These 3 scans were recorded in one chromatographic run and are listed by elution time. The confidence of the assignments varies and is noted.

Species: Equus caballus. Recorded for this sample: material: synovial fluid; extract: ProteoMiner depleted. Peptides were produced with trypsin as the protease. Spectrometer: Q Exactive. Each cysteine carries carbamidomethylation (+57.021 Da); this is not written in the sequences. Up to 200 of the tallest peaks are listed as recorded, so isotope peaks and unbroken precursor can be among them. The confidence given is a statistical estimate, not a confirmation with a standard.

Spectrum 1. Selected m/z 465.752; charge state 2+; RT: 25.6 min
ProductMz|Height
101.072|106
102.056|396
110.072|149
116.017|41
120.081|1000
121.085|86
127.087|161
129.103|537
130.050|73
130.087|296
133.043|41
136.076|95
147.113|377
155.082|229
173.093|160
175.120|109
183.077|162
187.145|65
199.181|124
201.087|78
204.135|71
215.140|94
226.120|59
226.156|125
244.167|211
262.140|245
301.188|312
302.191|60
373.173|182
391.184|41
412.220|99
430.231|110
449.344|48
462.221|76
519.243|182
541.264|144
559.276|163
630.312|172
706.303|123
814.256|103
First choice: EGVSVSAPGK (0.85); TAKEPQEK (0.05)
The evidence is split between these peptides.
PTMs: none | Calculated mass: 929.4818 Da | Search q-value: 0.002 | Order not shown by the fragments: E1-S4, V5-S6
Assignments (first sequence): 102.056 -> a_1, 129.103 -> y_1-H2O, 130.087 -> y_1-NH3, 147.113 -> y_1, 204.135 -> y_2, 226.120 -> int APG, 301.188 -> y_3, 302.191 -> y_3 13C, 373.173 -> b_4, 541.264 -> b_6-H2O, 559.276 -> b_6, 630.312 -> b_7

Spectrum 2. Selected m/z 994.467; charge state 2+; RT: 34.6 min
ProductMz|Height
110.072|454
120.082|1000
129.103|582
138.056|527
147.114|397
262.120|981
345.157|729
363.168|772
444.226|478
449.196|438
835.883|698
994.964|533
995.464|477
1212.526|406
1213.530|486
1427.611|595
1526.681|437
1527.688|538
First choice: FNTVVTNPQGHYDTSTGK and a sodium ion in place of a proton (+21.982 Da), position not fixed by the fragments (0.40)
Assignments: 110.072 -> imm. H, 120.082 -> imm. F, 129.103 -> y_1-H2O, 147.114 -> y_1, 262.120 -> b_2, 345.157 -> b_3-H2O, 363.168 -> b_3, 444.226 -> b_4-H2O, 1212.526 -> y_11, 1213.530 -> y_11 13C, 1427.611 -> y_13, 1526.681 -> y_14, 1527.688 -> y_14 13C

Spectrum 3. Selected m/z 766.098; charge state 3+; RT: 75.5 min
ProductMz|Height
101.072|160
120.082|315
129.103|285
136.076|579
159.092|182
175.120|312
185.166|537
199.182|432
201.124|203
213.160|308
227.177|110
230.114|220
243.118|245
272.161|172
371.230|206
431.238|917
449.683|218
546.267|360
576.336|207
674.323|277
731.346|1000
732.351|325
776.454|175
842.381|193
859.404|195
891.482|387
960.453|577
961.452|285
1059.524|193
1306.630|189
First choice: VLSALQTIQGLLVTQGGAN[+0.9840]GQAR (0.90)
PTMs: deamidation on N19 | Calculated mass: 2295.2547 Da | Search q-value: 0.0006 | Order not shown by the fragments: V1-L2, S3-A4, L5-L12, G17-A18, G20-A22
Assignments: 101.072 -> imm. Q, 175.120 -> y_1, 185.166 -> a_2, 199.182 -> int LL-CO, 201.124 -> int LS, 213.160 -> b_2, 227.177 -> int LL, 230.114 -> int QT, 272.161 -> int LSA, 371.230 -> b_4, 431.238 -> y_4, 546.267 -> y_5, 674.323 -> y_7, 731.346 -> y_8, 732.351 -> y_8 13C, 842.381 -> y_9-NH3, 859.404 -> y_9, 960.453 -> y_10, 961.452 -> y_10 13C, 1059.524 -> y_11